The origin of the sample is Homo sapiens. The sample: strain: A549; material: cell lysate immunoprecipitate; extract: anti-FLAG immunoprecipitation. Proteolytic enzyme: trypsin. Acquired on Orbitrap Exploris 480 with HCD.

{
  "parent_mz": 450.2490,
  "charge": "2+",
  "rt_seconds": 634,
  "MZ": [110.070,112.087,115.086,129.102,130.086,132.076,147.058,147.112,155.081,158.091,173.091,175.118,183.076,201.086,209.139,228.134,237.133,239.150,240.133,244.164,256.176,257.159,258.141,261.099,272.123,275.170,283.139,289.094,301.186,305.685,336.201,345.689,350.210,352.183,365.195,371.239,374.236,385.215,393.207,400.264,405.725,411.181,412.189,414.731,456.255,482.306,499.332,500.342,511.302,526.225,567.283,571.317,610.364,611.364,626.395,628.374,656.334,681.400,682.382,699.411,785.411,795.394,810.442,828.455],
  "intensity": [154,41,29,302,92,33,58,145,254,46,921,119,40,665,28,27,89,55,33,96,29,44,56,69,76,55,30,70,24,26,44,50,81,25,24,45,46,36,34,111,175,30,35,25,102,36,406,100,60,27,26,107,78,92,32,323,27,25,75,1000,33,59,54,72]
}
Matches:
1) AEAEVRPK	very strong, 99%
Elemental formula: C38H66N12O13
Theoretical neutral mass: 898.4872 Da
Mass error: -4.2 ppm
Matched intensity: 70%
Cleavages seen: 7 of 7
Protein match: Junctional sarcoplasmic reticulum protein 1 (JSRP1, Q96MG2)
Organism: Homo sapiens
Stretches of unproven order: none
Marked peaks:
y(6)	699.411
a(2)	173.091
b(2)	201.086
y(4)	499.332
y(5)	628.374
y(1)-H2O	129.102
y(7)-H2O++	405.725
y(1)	147.112
y(3)	400.264
int AEVR	456.255
y(2)	244.164
y(1)-NH3	130.086
y(6)++	350.210
y(5)-H2O	610.364
b(3)	272.123
y(6)-NH3	682.382
y(7)	828.455
y(7)-H2O	810.442
immonium R-NH3	112.087
b(2)-H2O	183.076
int EVR	385.215
y(4)-NH3	482.306
int VR	256.176
b(6)	656.334
y(5)-H2O++	305.685
y(7)++	414.731
y(6)-H2O	681.400